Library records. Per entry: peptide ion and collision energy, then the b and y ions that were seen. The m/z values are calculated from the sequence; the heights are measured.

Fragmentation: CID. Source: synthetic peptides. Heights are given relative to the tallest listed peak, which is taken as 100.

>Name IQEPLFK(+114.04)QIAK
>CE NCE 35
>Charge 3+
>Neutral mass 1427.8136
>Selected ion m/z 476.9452
         m/z    abundance          ion
======================================
     147.113           15        y(1)+
     166.121            3       y(3)++
     218.150           33        y(2)+
     230.150            1       y(4)++
     242.150           58        b(2)+
     331.234           20        y(3)+
     351.219           29       y(5)++
     371.193           50        b(3)+
     424.753          100       y(6)++
     459.293           53        y(4)+
     468.245           21        b(4)+
     481.295            2       y(7)++
     485.771            7       b(7)++
     529.821           98       y(8)++
     549.801            9       b(8)++
     581.329           69        b(5)+
     594.343           80       y(9)++
     606.343           10       b(9)++
     641.861           29      b(10)++
     658.372           90      y(10)++
     701.430           54        y(5)+
     728.398           44        b(6)+
     848.499           27        y(6)+
     961.583            1        y(7)+
     970.536            2        b(7)+
    1058.636            3        y(8)+
    1098.594            2        b(8)+

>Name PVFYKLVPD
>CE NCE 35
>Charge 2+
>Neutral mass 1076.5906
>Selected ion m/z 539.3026
         m/z    abundance          ion
======================================
     197.128           14        b(2)+
     231.098           49        y(2)+
     330.166            3        y(3)+
     344.197            4        b(3)+
     424.257            1       b(7)++
     472.784            9       b(8)++
     490.776            3       y(8)++
     507.260            5        b(4)+
     571.345            3        y(5)+
     635.355            4        b(5)+
     734.408           12        y(6)+
     748.439            5        b(6)+
     847.508          100        b(7)+
     881.477           67        y(7)+
     980.545            3        y(8)+

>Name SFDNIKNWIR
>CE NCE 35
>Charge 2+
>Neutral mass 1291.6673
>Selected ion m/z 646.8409
         m/z    abundance          ion
======================================
     235.108            6        b(2)+
     288.203            8        y(2)+
     350.135           18        b(3)+
     358.714            5       y(5)++
     410.203            2       b(7)++
     415.256            8       y(6)++
     464.178            2        b(4)+
     472.277           23       y(7)++
     474.282           29        y(3)+
     503.243            2       b(8)++
     529.791          100       y(8)++
     559.785            5       b(9)++
     577.262            3        b(5)+
     588.325           28        y(4)+
     603.325           15       y(9)++
     705.357            9        b(6)+
     716.420            2        y(5)+
     819.400            5        b(7)+
     943.547            8        y(7)+
    1005.479            3        b(8)+
    1058.574           11        y(8)+
    1118.563           10        b(9)+

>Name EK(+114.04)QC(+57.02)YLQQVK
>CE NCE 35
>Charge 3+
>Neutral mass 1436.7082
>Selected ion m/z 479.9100
         m/z    abundance          ion
======================================
     147.113           10        y(1)+
     246.181           10        y(2)+
     250.627            3       b(3)++
     251.653            4       y(4)++
     308.195           17       y(5)++
     330.642            2       b(4)++
     372.188            7        b(2)+
     374.240           50        y(3)+
     389.727           34       y(6)++
     412.174           25       b(5)++
     468.716           61       b(6)++
     469.742           11       y(7)++
     500.246            3        b(3)+
     502.298          100        y(4)+
     532.745            4       b(7)++
     533.771            8       y(8)++
     596.774           11       b(8)++
     615.382           91        y(5)+
     646.309           22       b(9)++
     660.277            4        b(4)+
     778.446           17        y(6)+
     823.340            4        b(5)+
     936.424            1        b(6)+

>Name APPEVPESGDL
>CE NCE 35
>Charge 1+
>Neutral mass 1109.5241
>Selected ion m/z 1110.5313
         m/z    abundance          ion
======================================
     391.182            2        y(4)+
     395.193            1        b(4)+
     494.261           17        b(5)+
     617.278          100        y(6)+
     716.346           13        y(7)+
     720.356            6        b(7)+
     807.388            7        b(8)+
     864.410            5        b(9)+
     942.441           27        y(9)+
     979.437           30       b(10)+
    1039.494           12       y(10)+

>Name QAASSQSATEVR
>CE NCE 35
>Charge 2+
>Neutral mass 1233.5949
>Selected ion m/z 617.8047
         m/z    abundance          ion
======================================
     175.119            3        y(1)+
     200.103            8        b(2)+
     271.140            9        b(3)+
     274.187           33        y(2)+
     358.172            5        b(4)+
     395.706            3       y(7)++
     403.230           33        y(3)+
     439.222            4       y(8)++
     445.204            6        b(5)+
     482.738           11       y(9)++
     504.278           70        y(4)+
     518.257           18      y(10)++
     553.775            2      y(11)++
     573.263            9        b(6)+
     575.315           44        y(5)+
     660.295            4        b(7)+
     662.347          100        y(6)+
     731.332            7        b(8)+
     790.405           50        y(7)+
     832.380            5        b(9)+
     877.437           48        y(8)+
     961.422            7       b(10)+
     964.469           38        y(9)+
    1035.506           42       y(10)+
    1060.491            5       b(11)+
    1106.544            3       y(11)+

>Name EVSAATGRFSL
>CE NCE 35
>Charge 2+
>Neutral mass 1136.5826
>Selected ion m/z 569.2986
         m/z    abundance          ion
======================================
     219.134            6        y(2)+
     229.118            5        b(2)+
     340.690            2       y(6)++
     366.202            5        y(3)+
     387.187            3        b(4)+
     411.727            2       y(8)++
     455.243            8       y(9)++
     458.225            8        b(5)+
     460.235            3       b(9)++
     503.751          100      b(10)++
     504.777            4      y(10)++
     522.303            3        y(4)+
     559.272           15        b(6)+
     579.325           32        y(5)+
     616.294            1        b(7)+
     680.373           34        y(6)+
     751.410           18        y(7)+
     772.395            9        b(8)+
     822.447            5        y(8)+
     909.479           19        y(9)+
     919.463            9        b(9)+
    1006.495            4       b(10)+